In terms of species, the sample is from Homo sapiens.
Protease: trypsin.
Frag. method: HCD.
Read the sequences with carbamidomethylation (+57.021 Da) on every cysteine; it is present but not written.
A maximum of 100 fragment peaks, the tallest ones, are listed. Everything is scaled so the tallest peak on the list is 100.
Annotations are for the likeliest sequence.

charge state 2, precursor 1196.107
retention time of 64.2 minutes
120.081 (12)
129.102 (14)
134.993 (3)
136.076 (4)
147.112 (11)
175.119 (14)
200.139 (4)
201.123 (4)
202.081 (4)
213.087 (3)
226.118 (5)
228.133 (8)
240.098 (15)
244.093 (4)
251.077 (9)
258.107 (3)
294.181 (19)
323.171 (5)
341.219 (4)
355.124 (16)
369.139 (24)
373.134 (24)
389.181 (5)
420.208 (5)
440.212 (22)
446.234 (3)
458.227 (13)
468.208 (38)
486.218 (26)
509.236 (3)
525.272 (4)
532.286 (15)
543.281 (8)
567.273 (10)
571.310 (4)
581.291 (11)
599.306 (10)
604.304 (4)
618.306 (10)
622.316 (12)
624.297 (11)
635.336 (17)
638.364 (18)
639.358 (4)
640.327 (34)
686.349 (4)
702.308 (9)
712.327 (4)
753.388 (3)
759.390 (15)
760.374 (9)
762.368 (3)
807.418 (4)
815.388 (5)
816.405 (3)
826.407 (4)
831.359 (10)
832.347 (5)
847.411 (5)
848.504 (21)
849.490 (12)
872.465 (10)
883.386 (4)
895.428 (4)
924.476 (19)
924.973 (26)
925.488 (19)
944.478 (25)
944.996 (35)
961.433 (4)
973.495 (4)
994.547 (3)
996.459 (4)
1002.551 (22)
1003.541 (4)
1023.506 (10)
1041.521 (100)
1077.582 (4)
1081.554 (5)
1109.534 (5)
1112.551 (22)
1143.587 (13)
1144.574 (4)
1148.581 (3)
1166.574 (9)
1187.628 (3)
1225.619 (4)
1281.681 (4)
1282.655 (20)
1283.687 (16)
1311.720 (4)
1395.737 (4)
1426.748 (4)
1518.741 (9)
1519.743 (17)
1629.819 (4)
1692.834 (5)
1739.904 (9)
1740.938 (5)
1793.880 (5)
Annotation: 120.081 immonium F; 129.102 y1-H2O; 136.076 immonium Y; 147.112 y1; 200.139 internal NI-CO; 213.087 internal PD; 228.133 internal NI; 244.093 internal EN; 341.219 internal NII; 355.124 b3-H2O; 373.134 b3; 420.208 y4; 468.208 b4-H2O; 486.218 b4; 571.310 a5; 581.291 b5-H2O; 599.306 b5; 618.306 y6-NH3; 622.316 internal PPPDSK; 635.336 y6; 762.368 b6; 847.411 y8; 944.478 y9; 944.996 y18-NH3²⁺; 996.459 b8; 1023.506 y10-H2O; 1041.521 y10; 1081.554 a9; 1109.534 b9; 1112.551 y11; 1148.581 b10-H2O; 1166.574 b10; 1225.619 y12; 1282.655 y13; 1395.737 y14; 1629.819 y16
Best match: EENIIYSFLGLAPPPDSKGSEK, 0.99
Modified residues: none
Molecular formula: C108H167N25O36
Calculated mass: 2390.2006 Da
Explained intensity: 46%
Protein match: SH3 domain-binding glutamic acid-rich protein (SH3BGR, P55822)
Residues: 150-171
Protein's organism: Homo sapiens